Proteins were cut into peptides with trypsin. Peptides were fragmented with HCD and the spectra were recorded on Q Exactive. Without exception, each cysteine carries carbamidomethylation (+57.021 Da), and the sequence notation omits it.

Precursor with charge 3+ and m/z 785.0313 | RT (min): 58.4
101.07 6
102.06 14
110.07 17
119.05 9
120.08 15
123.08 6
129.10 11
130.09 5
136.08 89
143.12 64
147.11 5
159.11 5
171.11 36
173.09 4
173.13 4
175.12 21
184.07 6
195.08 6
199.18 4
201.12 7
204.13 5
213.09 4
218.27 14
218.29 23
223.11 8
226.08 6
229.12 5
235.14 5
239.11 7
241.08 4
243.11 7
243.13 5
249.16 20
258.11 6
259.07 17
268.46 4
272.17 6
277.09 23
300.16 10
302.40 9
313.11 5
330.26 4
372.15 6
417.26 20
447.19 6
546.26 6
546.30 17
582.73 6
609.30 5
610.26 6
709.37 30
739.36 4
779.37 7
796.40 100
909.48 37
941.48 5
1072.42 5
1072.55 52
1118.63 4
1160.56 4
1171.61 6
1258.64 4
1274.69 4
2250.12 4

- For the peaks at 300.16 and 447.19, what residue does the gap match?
  The step is 147.03; methionine (M) with oxidation has residue mass 147.04 and matches it.

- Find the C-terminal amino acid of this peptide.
  Arginine (R)

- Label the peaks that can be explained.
  175.12: y1, 417.26: y2, 546.30: y3, 709.37: y4, 796.40: y5, 909.48: y6, 1072.55: y7, 1171.61: y8, 1258.64: y9, 171.11: b2, 300.16: b3, 447.19: b4, 610.26: b5, 546.26: b5-64, 143.12: a2, 173.13: int. LS-28, 201.12: int. LS, 243.11: int. NQ, 243.13: int. IE, 258.11: int. QE, 259.07: int. EM[Oxidation]-18, 277.09: int. EM[Oxidation], 372.15: int. NQE, 101.07: imm(Q), 102.06: imm(E), 136.08: imm(Y)

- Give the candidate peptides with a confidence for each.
  GIEM[Oxidation]YNQENSVYLSYEK[GG]R
Conf.: almost certain

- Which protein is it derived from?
  Intraflagellar transport protein 74 homolog (IFT74, Q96LB3), residues 118 to 135.

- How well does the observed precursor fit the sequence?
  Against the calculated m/z of 785.0304, the error is +1.2 ppm.

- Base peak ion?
  The peak at m/z 796.40 is the ion y5, which here means the last 5 residues (SYEKR), charge 1+.